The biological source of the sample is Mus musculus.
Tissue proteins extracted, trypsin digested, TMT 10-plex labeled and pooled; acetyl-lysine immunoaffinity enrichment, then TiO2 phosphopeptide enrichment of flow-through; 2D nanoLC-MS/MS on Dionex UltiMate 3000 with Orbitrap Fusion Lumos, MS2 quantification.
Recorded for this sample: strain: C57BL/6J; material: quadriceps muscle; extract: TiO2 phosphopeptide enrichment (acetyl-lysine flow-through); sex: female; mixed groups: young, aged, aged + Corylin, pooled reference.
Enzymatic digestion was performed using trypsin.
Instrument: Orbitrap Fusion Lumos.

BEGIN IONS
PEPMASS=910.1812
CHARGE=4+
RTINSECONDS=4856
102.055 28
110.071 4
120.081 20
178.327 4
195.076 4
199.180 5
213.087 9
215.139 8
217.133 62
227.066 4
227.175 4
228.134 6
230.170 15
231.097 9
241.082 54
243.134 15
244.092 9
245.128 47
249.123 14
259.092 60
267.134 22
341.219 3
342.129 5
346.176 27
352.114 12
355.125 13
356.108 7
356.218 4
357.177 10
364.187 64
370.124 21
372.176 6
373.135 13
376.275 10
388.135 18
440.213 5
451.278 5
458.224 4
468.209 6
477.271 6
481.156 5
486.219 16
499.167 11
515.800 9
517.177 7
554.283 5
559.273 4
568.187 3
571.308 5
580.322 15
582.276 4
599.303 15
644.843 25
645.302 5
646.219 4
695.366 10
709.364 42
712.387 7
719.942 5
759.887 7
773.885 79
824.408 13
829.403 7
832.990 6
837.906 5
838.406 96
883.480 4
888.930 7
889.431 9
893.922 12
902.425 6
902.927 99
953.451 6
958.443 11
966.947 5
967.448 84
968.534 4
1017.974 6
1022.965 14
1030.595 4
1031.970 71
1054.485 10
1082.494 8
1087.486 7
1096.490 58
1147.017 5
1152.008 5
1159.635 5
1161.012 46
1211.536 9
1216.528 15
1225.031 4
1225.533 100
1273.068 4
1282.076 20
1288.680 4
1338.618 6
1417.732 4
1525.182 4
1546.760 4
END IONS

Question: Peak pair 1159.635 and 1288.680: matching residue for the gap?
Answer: Gap 129.045: glutamate (E), residue mass 129.043.

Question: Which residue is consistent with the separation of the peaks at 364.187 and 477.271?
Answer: A gap of 113.084 fits leucine or isoleucine (L/I), residue mass 113.084.

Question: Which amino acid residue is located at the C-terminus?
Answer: Threonine (T).

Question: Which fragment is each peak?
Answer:
m/z 267.13: y2 +FT
m/z 364.19: y3 +P
m/z 477.27: y4 +L
m/z 451.28: b4(2+)
m/z 1030.60: b5 +E
m/z 515.80: b5(2+)
m/z 1159.64: b6 +E
m/z 580.32: b6(2+)
m/z 1288.68: b7 +E
m/z 644.84: b7(2+)
m/z 1417.73: b8 +E
m/z 709.36: b8(2+)
m/z 1546.76: b9 +E
m/z 773.89: b9(2+)
m/z 838.41: b10(2+) +E
m/z 902.93: b11(2+) +E
m/z 967.45: b12(2+) +E
m/z 1031.97: b13(2+) +E
m/z 1096.49: b14(2+) +E
m/z 1161.01: b15(2+) +E
m/z 1225.53: b16(2+) +E
m/z 1282.08: b17(2+) +I
m/z 1338.62: b18(2+) +L
m/z 102.06: y1-H2O
m/z 249.12: y2-H2O
m/z 346.18: y3-H2O
m/z 829.40: b10-H2O(2+)
m/z 893.92: b11-H2O(2+)
m/z 958.44: b12-H2O(2+)
m/z 1022.97: b13-H2O(2+)
m/z 1087.49: b14-H2O(2+)
m/z 1152.01: b15-H2O(2+)
m/z 1216.53: b16-H2O(2+)
m/z 1273.07: b17-H2O(2+)
m/z 199.18: internal IL-CO
m/z 215.14: internal EI-CO
m/z 217.13: internal PF-CO
m/z 227.18: internal IL
m/z 228.13: internal NL
m/z 231.10: internal EE-CO
m/z 241.08: internal EE-H2O
m/z 243.13: internal EI
m/z 244.09: internal EN
m/z 245.13: internal PF
m/z 259.09: internal EE
m/z 341.22: internal NLL
m/z 355.13: internal EEN-H2O
m/z 356.22: internal EIL
m/z 357.18: internal ENL
m/z 370.12: internal EEE-H2O
m/z 372.18: internal EEI
m/z 373.14: internal EEN
m/z 388.14: internal EEE
m/z 486.22: internal LEEN
m/z 517.18: internal EEEE
m/z 120.08: imm. F
m/z 230.17: whole tag

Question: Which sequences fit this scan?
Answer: (+229.16)-K(+229.16)QGEEEEEEEEEEEEEILEENLLPFT [99%]

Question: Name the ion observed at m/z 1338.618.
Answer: What appears at m/z 1338.618 is b18(2+), namely the first 18 residues (KQGEEEEEEEEEEEEEIL), charge 2+.